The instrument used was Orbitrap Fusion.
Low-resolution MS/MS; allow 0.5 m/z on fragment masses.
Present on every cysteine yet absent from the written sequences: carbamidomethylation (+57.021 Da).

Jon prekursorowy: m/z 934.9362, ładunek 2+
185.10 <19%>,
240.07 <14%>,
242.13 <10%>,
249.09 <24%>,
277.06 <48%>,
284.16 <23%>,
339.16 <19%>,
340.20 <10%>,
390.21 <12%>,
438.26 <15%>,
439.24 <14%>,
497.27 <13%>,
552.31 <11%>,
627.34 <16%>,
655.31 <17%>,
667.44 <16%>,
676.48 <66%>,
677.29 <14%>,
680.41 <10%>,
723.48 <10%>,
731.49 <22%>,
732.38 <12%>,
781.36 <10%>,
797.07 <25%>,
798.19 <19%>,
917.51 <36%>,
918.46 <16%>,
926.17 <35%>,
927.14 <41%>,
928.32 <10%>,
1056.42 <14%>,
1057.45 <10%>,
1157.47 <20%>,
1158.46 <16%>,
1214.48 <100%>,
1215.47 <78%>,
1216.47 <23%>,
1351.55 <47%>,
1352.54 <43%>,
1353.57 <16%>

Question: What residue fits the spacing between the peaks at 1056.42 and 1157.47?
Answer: The difference is 101.05, which corresponds to threonine (T), residue mass 101.05.

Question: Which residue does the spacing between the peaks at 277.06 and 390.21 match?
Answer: They sit 113.15 apart, and that matches leucine or isoleucine (L/I) (residue mass 113.08).

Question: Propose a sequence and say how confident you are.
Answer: FELQHGTEEQQEEVR(+10) (secure)

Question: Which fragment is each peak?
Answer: 185.10 y1; 249.09 a2; 277.06 b2; 284.16 y2; 390.21 b3; 627.34 a5; 655.31 b5; 667.44 y11-H2O 2+; 676.48 y11 2+; 731.49 y12-H2O 2+; 781.36 y6-NH3; 797.07 y13 2+; 926.17 precursor-H2O 2+; 1056.42 y8; 1057.45 y8 M+1; 1157.47 y9; 1158.46 y9 M+1; 1214.48 y10; 1215.47 y10 M+1; 1351.55 y11; 1352.54 y11 M+1

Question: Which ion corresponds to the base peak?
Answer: At m/z 1214.48 the ion is y10, which denotes the last 10 residues (GTEEQQEEVR), charge 1+.

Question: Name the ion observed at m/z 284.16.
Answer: Peak m/z 284.16 -> y2: the last 2 residues (VR), charge 1+.